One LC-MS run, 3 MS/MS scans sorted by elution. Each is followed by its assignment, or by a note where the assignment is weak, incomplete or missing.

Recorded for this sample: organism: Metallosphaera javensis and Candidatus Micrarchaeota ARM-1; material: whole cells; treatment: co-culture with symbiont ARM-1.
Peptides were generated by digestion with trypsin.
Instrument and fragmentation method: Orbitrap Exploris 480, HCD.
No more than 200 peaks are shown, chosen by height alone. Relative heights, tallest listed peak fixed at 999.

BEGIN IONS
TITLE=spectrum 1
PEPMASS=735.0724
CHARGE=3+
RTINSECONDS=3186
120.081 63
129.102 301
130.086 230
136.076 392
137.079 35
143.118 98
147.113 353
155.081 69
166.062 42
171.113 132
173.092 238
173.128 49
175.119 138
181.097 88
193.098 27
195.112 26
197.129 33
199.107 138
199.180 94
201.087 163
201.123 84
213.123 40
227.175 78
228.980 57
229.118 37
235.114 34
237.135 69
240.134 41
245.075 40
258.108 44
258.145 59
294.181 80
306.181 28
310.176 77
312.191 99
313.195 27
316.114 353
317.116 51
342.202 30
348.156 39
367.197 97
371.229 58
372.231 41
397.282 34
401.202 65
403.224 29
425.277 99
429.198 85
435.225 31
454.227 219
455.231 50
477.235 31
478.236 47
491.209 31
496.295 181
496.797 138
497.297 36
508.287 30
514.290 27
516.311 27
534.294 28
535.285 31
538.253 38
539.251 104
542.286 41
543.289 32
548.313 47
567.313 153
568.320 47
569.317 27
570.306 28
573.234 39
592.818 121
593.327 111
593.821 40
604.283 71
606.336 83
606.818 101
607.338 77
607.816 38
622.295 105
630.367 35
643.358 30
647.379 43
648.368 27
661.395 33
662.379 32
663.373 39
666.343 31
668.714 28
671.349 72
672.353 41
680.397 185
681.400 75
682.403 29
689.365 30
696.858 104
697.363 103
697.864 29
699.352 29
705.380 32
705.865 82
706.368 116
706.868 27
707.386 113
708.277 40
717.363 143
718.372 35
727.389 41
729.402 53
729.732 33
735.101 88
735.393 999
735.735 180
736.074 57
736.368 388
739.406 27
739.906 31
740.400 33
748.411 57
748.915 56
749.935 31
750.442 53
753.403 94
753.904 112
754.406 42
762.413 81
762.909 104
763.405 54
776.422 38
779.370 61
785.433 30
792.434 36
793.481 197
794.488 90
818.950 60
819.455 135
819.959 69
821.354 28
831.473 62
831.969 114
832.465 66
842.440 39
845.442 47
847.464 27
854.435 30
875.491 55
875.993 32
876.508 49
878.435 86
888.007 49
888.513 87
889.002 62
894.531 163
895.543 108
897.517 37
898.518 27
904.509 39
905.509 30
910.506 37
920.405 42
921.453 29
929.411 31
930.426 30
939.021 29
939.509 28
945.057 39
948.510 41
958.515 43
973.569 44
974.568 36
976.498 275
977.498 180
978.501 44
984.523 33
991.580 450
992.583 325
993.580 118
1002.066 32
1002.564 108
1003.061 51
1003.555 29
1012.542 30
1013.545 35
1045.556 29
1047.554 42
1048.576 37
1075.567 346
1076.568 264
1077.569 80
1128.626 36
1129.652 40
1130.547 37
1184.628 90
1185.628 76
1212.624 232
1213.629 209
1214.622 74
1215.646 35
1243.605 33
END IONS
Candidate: AEDLLYK[Methyl]EVHPTIIISGYK 65%; or AEDLLYKE[Methyl]VHPTIIISGYK 25%
The peaks do not settle the modification site.
Assignments for the first candidate: 129.102 -> y1-H2O, 130.086 -> y1-NH3, 136.076 -> imm. Y, 137.079 -> imm. Y isotope, 147.113 -> y1, 171.113 -> int. PT-CO, 173.092 -> a2, 173.128 -> int. IS-CO, 181.097 -> int. PT-H2O, 199.107 -> int. PT, 199.180 -> int. LL-CO, 201.087 -> b2, 201.123 -> int. IS, 227.175 -> int. LL, 229.118 -> int. DL, 237.135 -> int. VH, 240.134 -> int. ISG-H2O, 245.075 -> int. ED, 258.145 -> int. ISG, 294.181 -> int. PTI-H2O, 306.181 -> int. YK[Methyl], 310.176 -> y2, 312.191 -> int. PTI, 313.195 -> int. PTI isotope, 316.114 -> b3, 317.116 -> b3 isotope, 342.202 -> int. DLL, 367.197 -> y3, 371.229 -> int. K[Methyl]EV, 401.202 -> a4, 425.277 -> int. PTII, 429.198 -> b4, 435.225 -> int. YK[Methyl]E, 454.227 -> y4, 455.231 -> y4 isotope, 496.295 -> y9^2+, 496.797 -> y9^2+ isotope, 497.297 -> y9^2+ 2nd isotope, 508.287 -> int. K[Methyl]EVH, 514.290 -> a5, 534.294 -> int. YK[Methyl]EV, 542.286 -> b5, 567.313 -> y5, 568.320 -> y5 isotope, 606.818 -> b10^2+, 663.373 -> y6-NH3, 680.397 -> y6, 681.400 -> y6 isotope, 682.403 -> y6 2nd isotope, 696.858 -> b12-H2O^2+, 697.363 -> b12-H2O^2+ isotope, 697.864 -> b12-H2O^2+ 2nd isotope, 705.865 -> b12^2+, 706.368 -> b12^2+ isotope, 706.868 -> b12^2+ 2nd isotope, 729.402 -> prec-NH3^3+, 729.732 -> prec-NH3^3+ isotope, 749.935 -> y13^2+, 750.442 -> y13^2+ isotope, 753.403 -> b13-H2O^2+, 753.904 -> b13-H2O^2+ isotope, 754.406 -> b13-H2O^2+ 2nd isotope, 762.413 -> b13^2+, 762.909 -> b13^2+ isotope, 763.405 -> b13^2+ 2nd isotope, 793.481 -> y7, 794.488 -> y7 isotope, 818.950 -> b14^2+, 831.473 -> y14^2+, 831.969 -> y14^2+ isotope, 832.465 -> y14^2+ 2nd isotope, 875.491 -> b15^2+, 875.993 -> b15^2+ isotope, 888.007 -> y15^2+, 888.513 -> y15^2+ isotope, 894.531 -> y8, 973.569 -> y9-H2O, 974.568 -> y9-H2O isotope, 976.498 -> b8, 977.498 -> b8 isotope, 978.501 -> b8 2nd isotope, 991.580 -> y9, 992.583 -> y9 isotope, 993.580 -> y9 2nd isotope, 1002.066 -> y17^2+, 1075.567 -> b9, 1076.568 -> b9 isotope, 1077.569 -> b9 2nd isotope, 1184.628 -> a10, 1185.628 -> a10 isotope, 1212.624 -> b10, 1213.629 -> b10 isotope, 1214.622 -> b10 2nd isotope

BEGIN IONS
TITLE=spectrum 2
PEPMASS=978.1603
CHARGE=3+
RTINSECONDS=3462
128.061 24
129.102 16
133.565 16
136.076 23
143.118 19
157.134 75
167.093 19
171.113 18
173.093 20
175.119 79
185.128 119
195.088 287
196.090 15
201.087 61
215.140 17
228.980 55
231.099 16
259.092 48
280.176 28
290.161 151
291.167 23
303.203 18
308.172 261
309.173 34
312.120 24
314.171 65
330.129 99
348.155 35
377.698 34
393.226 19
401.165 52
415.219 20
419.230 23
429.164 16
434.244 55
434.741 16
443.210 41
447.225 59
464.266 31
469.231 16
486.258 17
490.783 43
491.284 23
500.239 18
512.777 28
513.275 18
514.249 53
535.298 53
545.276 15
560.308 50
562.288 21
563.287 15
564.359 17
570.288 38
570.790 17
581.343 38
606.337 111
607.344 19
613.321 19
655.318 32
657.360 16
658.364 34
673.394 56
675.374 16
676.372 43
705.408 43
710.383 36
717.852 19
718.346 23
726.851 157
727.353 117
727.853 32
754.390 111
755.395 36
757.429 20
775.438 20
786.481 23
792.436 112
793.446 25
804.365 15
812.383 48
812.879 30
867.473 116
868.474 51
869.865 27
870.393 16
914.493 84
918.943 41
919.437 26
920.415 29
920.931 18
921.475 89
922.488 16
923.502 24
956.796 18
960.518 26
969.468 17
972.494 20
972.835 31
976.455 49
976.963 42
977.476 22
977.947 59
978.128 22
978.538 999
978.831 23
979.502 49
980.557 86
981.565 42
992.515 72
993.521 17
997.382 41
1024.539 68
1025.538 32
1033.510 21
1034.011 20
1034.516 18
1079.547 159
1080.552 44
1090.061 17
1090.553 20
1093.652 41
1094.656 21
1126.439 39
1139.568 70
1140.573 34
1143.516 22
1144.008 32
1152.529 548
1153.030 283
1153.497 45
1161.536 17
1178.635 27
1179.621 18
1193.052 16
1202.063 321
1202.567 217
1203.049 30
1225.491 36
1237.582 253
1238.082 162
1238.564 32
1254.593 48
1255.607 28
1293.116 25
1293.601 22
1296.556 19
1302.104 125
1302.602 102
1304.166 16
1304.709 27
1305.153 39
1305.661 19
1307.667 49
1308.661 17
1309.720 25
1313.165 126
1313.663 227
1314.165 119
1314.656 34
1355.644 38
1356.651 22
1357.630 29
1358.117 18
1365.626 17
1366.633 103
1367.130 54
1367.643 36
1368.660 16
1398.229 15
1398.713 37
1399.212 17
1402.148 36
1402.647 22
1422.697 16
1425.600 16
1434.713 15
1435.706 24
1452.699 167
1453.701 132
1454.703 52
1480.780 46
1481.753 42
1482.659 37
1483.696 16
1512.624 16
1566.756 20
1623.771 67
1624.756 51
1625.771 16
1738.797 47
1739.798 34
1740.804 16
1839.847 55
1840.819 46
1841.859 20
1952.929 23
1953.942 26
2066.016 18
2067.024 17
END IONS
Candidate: HGIPSYVILLTDGNPTDDTNVETYK[Methyl]R 85%
Matched intensity: 42%; Residues whose order the peaks leave open: P4-Y6, N20-V21, T23-K25
Assignments: 136.076 -> imm. Y, 143.118 -> int. GI-CO, 167.093 -> a2, 171.113 -> int. GI, 175.119 -> y1, 195.088 -> b2, 196.090 -> b2 isotope, 215.140 -> int. LT, 231.099 -> int. ET, 280.176 -> a3, 290.161 -> b3-H2O, 291.167 -> b3-H2O isotope, 308.172 -> b3, 309.173 -> b3 isotope, 348.155 -> int. PSY, 377.698 -> b7^2+, 429.164 -> int. PTDD, 434.244 -> b8^2+, 434.741 -> b8^2+ isotope, 447.225 -> int. PSYV, 490.783 -> b9^2+, 491.284 -> b9^2+ isotope, 512.777 -> y8^2+, 513.275 -> y8^2+ isotope, 560.308 -> int. PSYVI, 570.288 -> y9^2+, 570.790 -> y9^2+ isotope, 581.343 -> y4, 655.318 -> b6, 673.394 -> int. PSYVIL, 710.383 -> y5, 717.852 -> y12-H2O^2+, 718.346 -> y12-NH3^2+, 726.851 -> y12^2+, 727.353 -> y12^2+ isotope, 727.853 -> y12^2+ 2nd isotope, 754.390 -> b7, 755.395 -> b7 isotope, 792.436 -> y6-NH3, 793.446 -> y6-NH3 isotope, 812.383 -> y14^2+, 812.879 -> y14^2+ isotope, 867.473 -> b8, 868.474 -> b8 isotope, 920.415 -> y16^2+, 923.502 -> y7, 972.494 -> prec-NH3^3+, 972.835 -> prec-NH3^3+ isotope, 980.557 -> b9, 981.565 -> b9 isotope, 1024.539 -> y8, 1025.538 -> y8 isotope, 1033.510 -> y18^2+, 1034.011 -> y18^2+ isotope, 1034.516 -> y18^2+ 2nd isotope, 1090.061 -> y19^2+, 1090.553 -> y19^2+ isotope, 1093.652 -> b10, 1094.656 -> b10 isotope, 1139.568 -> y9, 1140.573 -> y9 isotope, 1237.582 -> y10-NH3, 1254.593 -> y10, 1255.607 -> y10 isotope, 1304.166 -> y23-H2O^2+, 1309.720 -> b12, 1313.165 -> y23^2+, 1313.663 -> y23^2+ isotope, 1314.165 -> y23^2+ 2nd isotope, 1314.656 -> y23^2+ 3rd isotope, 1355.644 -> y11, 1356.651 -> y11 isotope, 1398.229 -> y25^2+, 1452.699 -> y12, 1453.701 -> y12 isotope, 1454.703 -> y12 2nd isotope, 1480.780 -> b14, 1566.756 -> y13, 1623.771 -> y14, 1738.797 -> y15, 1739.798 -> y15 isotope, 1740.804 -> y15 2nd isotope, 1839.847 -> y16, 1952.929 -> y17, 1953.942 -> y17 isotope, 2066.016 -> y18, 2067.024 -> y18 isotope

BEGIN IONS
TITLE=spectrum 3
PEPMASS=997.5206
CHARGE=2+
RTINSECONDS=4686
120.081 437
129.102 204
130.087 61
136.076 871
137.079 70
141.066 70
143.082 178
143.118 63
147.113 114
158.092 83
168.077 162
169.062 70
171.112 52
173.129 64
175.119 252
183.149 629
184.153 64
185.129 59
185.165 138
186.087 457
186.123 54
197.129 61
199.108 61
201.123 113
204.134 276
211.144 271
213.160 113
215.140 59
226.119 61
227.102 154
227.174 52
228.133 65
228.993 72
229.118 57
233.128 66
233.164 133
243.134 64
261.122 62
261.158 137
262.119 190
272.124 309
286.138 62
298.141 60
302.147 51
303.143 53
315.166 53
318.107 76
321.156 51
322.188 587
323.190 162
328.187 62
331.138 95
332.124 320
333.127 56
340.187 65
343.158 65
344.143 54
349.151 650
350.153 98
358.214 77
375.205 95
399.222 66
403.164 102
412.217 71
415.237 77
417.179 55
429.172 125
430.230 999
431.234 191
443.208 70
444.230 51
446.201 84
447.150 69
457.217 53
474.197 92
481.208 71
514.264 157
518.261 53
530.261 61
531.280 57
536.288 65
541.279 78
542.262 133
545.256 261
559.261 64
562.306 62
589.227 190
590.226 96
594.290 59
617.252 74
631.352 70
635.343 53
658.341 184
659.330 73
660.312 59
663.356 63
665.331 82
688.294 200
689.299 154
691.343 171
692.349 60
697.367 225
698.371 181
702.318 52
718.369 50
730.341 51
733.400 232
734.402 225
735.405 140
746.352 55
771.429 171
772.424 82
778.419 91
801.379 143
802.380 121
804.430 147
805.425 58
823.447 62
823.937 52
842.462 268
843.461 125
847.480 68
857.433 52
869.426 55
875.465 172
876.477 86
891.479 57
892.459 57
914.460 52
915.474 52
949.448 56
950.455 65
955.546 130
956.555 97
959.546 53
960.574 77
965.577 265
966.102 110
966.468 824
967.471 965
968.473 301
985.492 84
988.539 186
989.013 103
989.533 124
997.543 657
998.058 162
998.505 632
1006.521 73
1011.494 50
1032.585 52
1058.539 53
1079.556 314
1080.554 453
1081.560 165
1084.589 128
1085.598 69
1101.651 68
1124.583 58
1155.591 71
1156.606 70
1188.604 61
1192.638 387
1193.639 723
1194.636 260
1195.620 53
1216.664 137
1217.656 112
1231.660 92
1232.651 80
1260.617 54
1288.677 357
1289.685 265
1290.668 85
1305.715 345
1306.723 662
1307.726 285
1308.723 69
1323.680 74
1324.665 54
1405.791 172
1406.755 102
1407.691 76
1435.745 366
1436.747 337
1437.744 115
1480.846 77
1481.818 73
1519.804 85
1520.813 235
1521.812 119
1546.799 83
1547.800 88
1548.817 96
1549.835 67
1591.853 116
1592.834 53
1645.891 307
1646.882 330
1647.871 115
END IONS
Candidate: unassigned